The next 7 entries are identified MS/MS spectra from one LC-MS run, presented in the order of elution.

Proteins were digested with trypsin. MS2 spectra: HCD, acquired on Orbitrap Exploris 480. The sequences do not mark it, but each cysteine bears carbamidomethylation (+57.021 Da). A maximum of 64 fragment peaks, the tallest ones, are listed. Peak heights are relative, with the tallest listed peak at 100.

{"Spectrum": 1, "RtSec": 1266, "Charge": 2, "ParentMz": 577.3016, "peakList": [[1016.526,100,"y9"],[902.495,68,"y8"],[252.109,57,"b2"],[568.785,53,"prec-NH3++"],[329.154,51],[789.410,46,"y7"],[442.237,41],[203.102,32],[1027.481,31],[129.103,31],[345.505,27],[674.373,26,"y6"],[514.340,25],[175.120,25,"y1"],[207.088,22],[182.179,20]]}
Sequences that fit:
1. HNLDSLAVER, 99%
Elemental formula: C48H80N16O17
Matched intensity: 57%
Order not fixed by the main ion series: S5-E9

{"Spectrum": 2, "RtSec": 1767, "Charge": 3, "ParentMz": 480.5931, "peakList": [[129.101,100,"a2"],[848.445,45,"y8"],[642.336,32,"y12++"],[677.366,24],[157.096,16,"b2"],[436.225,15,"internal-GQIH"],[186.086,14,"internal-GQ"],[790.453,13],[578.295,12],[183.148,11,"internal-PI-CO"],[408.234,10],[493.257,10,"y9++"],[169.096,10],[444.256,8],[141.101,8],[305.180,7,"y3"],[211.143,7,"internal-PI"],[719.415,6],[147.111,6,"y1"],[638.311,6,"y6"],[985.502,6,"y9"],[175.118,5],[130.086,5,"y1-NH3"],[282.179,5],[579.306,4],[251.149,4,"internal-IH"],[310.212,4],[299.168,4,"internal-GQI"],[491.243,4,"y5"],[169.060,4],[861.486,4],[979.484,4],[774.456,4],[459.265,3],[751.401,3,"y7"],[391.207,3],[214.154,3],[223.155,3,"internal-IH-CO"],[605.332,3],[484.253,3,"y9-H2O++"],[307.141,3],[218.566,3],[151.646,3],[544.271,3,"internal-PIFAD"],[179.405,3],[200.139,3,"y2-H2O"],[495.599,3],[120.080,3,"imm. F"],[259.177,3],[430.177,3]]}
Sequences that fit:
1. GVGQIHPIFADSAK, 99%
Elemental formula: C65H102N18O19
Matched intensity: 66%
Order not fixed by the main ion series: G1-V2, G3-I5, A10-D11, S12-A13

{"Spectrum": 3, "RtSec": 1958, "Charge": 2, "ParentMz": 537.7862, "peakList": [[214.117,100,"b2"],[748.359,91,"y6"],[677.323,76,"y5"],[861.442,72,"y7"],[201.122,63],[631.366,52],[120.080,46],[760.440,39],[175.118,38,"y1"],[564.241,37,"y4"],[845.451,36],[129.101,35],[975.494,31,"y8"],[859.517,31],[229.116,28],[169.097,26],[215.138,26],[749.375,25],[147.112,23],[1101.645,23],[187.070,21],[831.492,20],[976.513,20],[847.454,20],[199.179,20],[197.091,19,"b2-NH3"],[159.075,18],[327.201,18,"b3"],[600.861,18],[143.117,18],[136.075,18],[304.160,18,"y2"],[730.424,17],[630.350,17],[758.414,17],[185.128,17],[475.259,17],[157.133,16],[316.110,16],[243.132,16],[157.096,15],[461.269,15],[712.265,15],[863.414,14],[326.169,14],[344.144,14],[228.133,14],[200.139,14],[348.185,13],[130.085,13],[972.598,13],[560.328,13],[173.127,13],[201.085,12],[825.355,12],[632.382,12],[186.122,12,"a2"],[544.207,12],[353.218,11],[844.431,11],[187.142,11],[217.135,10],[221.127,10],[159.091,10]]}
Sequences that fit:
1. VNLALMEER, 99%
Elemental formula: C45H79N13O15S
Matched intensity: 33%
Order not fixed by the main ion series: M6-E7

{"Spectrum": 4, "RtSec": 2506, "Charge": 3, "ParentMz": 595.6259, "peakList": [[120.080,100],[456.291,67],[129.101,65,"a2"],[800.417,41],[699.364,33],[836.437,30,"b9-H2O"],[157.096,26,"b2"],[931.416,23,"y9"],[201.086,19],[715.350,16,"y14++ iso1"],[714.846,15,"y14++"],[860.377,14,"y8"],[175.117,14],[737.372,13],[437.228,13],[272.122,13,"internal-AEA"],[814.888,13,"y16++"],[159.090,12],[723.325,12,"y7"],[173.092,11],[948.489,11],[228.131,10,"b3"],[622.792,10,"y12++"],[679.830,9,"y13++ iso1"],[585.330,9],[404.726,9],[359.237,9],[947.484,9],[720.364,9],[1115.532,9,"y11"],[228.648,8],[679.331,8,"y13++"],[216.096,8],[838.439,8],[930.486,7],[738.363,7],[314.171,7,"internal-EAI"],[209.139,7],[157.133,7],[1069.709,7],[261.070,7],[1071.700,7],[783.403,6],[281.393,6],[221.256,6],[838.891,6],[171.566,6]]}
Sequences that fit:
1. GVAEAIEAIAHGDESTSK, 99%
Elemental formula: C74H121N21O30
Matched intensity: 37%
Order not fixed by the main ion series: G1-V2, A8-I9, G12-K18

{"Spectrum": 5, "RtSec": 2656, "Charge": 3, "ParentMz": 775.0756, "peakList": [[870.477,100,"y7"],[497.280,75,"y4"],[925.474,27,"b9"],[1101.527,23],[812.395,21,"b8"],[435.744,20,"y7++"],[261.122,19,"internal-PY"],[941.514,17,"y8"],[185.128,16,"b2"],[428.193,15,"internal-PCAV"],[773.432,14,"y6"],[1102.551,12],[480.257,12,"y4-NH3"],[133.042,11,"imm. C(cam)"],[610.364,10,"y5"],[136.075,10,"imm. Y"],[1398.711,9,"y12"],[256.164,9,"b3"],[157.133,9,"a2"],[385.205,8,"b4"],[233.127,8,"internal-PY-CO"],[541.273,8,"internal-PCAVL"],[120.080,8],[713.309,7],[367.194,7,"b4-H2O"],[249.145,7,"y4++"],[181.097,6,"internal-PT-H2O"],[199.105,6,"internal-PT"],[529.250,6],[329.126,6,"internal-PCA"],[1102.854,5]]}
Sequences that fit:
1. ALAEPCAVLPTVCAPYIPPQR, 90%
Elemental formula: C104H167N27O29S2
Matched intensity: 88%
Taxon: Homo sapiens
Order not fixed by the main ion series: A1-L2, P5-V8, P10-C13, P18-R21

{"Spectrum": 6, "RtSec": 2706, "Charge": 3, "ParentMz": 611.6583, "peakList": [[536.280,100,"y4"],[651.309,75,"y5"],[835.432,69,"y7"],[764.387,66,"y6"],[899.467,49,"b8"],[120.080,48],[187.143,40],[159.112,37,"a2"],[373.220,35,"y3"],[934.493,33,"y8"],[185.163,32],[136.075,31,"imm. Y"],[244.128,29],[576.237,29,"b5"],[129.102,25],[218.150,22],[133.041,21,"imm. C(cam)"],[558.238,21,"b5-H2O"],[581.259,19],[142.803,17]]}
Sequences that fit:
1. SVCQTPIIVALDYPTR, 90%
Elemental formula: C81H133N21O25S
Matched intensity: 71%
Order not fixed by the main ion series: S1-T5, P6-I8, P14-R16

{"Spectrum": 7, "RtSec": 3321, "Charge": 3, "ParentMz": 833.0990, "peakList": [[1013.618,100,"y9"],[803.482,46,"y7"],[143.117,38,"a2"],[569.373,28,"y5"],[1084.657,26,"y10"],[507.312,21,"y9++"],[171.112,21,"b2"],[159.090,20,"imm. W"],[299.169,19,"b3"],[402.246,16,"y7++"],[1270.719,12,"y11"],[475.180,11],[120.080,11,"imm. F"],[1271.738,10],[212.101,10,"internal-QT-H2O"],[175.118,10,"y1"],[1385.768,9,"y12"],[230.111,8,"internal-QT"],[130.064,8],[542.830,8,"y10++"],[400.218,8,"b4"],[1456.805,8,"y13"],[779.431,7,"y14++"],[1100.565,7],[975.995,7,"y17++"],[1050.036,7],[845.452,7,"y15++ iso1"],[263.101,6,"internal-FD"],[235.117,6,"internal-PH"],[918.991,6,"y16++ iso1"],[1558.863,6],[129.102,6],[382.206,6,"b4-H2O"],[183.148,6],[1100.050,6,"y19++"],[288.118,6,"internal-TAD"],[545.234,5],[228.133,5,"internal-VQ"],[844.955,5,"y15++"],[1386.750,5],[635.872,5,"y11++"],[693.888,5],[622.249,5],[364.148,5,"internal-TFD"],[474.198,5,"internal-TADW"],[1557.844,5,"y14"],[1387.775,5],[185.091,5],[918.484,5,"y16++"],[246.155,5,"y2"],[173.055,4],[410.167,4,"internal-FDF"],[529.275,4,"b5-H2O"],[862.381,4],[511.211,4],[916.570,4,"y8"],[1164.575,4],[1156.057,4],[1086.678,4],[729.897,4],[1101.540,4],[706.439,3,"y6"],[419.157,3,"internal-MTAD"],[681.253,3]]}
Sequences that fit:
1. AVQTFDFMTADWAPLPHPLLAR, 90%
Elemental formula: C117H173N29O30S
Matched intensity: 81%
Order not fixed by the main ion series: A1-V2, P18-L20